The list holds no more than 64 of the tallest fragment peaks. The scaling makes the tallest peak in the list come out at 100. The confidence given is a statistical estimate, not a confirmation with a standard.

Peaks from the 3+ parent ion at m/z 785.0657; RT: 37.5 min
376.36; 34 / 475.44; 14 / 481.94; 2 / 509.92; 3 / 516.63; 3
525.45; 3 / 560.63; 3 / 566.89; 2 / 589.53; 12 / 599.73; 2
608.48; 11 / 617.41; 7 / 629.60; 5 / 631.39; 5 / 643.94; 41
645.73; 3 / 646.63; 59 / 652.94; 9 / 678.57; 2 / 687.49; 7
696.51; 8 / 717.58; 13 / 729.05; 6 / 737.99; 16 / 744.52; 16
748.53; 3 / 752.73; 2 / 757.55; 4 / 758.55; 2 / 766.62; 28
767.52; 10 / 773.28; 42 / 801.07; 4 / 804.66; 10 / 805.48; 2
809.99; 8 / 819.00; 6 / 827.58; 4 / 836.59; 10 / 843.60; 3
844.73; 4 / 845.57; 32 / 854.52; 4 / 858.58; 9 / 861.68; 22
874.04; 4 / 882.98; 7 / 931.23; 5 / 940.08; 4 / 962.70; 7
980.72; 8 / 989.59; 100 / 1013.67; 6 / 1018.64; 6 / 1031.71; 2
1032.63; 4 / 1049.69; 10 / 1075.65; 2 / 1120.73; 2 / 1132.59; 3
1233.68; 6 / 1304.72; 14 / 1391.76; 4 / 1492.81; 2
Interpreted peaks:
376.36 y1
475.44 y2
589.53 y3
646.63 y4
717.58 y5
804.66 y6
861.68 y7
962.70 y8
481.94 y8²⁺
1049.69 y9
525.45 y9²⁺
1120.73 y10
748.53 y14²⁺
631.39 b4
744.52 b5
858.58 b6
1018.64 b7
1075.65 b8
1132.59 b9
1233.68 b10
617.41 b10²⁺
1304.72 b11
652.94 b11²⁺
1391.76 b12
696.51 b12²⁺
1492.81 b13
819.00 b15²⁺
854.52 b16²⁺
882.98 b17²⁺
940.08 b18²⁺
989.59 b19²⁺
629.60 y4-NH3
843.60 y7-H2O
1031.71 y9-H2O
1032.63 y9-NH3
608.48 b10-H2O²⁺
643.94 b11-H2O²⁺
687.49 b12-H2O²⁺
737.99 b13-H2O²⁺
766.62 b14-H2O²⁺
809.99 b15-H2O²⁺
845.57 b16-H2O²⁺
874.04 b17-H2O²⁺
980.72 b19-H2O²⁺
First choice: [TMT6plex]-SDQALNC[Carbamidomethyl]GGTASTGSAGNVK[TMT6plex]
ID confidence: 0.99
Mass error: +0.3 ppm
Backbone bonds with an ion: 16 of 19
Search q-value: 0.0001
Source protein: Regulatory factor X-associated protein (RFXAP, O00287)
Residues: 179-198
Organism: Homo sapiens
Observed mass: 2352.175 Da

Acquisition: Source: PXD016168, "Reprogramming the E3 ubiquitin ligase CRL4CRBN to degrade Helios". The sample material stems from Homo sapiens. Experimental condition: run type: fraction series; strain: Jurkat; material: cells; health: T-cell acute lymphoblastic leukemia cell line; time: 4 hours; tmt channels: vehicle (DMSO) x3, ALV1 1 µM, ALV2 1 µM; fraction: 21. The peptides come from proteins digested with trypsin. Measured on Orbitrap Fusion Lumos (CID). Expect fragment mass errors of up to 0.5 m/z.